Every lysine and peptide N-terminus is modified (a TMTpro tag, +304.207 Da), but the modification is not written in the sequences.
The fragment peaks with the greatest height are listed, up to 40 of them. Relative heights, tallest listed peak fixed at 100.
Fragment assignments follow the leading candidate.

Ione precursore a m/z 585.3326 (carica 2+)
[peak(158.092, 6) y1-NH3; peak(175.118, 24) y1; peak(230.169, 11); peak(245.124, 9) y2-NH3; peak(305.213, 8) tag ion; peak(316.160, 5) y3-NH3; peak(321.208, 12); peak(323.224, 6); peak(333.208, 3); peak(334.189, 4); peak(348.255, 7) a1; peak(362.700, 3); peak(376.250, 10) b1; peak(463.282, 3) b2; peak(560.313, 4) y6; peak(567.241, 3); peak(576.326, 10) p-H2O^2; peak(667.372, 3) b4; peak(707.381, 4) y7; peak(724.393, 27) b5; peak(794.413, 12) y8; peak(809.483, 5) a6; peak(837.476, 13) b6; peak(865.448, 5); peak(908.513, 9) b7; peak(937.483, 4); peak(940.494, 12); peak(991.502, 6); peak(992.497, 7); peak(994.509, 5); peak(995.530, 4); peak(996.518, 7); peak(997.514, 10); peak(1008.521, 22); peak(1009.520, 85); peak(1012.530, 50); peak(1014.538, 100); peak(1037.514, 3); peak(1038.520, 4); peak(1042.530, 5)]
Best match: ASFGGLASR
How sure: 99%
PTMs: only the fixed ones | Calculated mass: 1168.6525 Da | Explained intensity: 30% | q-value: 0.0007 | From protein: Glutathione synthetase (GSS, P48637) | Residues: 150-158 | Species: Homo sapiens | Specificity: one end was not made by the enzyme

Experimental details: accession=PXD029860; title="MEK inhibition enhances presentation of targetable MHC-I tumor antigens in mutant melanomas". The sample was sourced from Homo sapiens. The study asks how MEK inhibition changes the repertoire of MHC-I-presented peptides in NRAS or BRAF mutant melanoma cell lines. Quantitative immunopeptidomics, with ubiquitination and protein expression profiling, compared MEK inhibitor-treated cells with controls to find upregulated tumor antigens that can then be targeted with pMHC-specific T cell engagers and antibody drug conjugates. Sample details: strain: SK-MEL-28; material: melanoma cells. The protease used was trypsin. For these measurements the instrument was Orbitrap Exploris 480 and fragmentation was done by HCD.